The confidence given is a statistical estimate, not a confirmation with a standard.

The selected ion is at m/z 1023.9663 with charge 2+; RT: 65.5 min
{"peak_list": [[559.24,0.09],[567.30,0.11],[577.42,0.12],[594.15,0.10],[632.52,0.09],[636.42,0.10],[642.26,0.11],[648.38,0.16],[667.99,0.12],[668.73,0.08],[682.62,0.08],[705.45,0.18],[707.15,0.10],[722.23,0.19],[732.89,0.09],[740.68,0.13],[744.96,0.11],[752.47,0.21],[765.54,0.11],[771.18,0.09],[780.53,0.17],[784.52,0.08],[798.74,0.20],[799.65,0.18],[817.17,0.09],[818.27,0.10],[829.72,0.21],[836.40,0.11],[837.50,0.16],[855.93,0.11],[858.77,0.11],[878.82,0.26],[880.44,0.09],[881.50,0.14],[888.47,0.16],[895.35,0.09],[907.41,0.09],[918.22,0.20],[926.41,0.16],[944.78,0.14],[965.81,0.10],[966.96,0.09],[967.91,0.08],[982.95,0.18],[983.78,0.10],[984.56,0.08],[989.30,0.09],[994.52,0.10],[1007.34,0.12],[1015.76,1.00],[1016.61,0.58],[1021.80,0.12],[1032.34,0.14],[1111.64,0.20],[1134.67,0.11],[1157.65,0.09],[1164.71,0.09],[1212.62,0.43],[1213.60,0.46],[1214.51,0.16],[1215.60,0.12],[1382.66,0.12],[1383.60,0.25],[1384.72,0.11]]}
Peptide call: QSYSQAGITETEWTSGSSK (90%)
Modified residues: none
Elemental formula: C86H131N23O35
Calculated monoisotopic mass: 2045.9178 Da
Precursor error: +0.1 ppm
Measured neutral mass: 2045.918 Da
Assigned peaks: y7 752.47 | y8 881.50 | y10 1111.64 | y11 1212.62 | y13 1382.66 | b6-NH3 648.38 | b7-NH3 705.45

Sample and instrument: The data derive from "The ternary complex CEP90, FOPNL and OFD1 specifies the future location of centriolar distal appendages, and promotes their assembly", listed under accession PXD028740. Species: Homo sapiens. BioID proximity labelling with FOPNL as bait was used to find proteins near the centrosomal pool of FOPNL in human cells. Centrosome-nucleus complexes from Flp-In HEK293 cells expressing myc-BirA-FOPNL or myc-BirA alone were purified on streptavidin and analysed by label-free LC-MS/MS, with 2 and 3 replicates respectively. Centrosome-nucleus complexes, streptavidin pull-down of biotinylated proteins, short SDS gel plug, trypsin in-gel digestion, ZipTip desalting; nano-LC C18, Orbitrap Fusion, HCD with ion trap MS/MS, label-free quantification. Proteolytic enzyme: trypsin. Tandem mass spectra were obtained on Orbitrap Fusion by means of CID fragmentation. Low-resolution MS/MS; allow 0.5 m/z on fragment masses.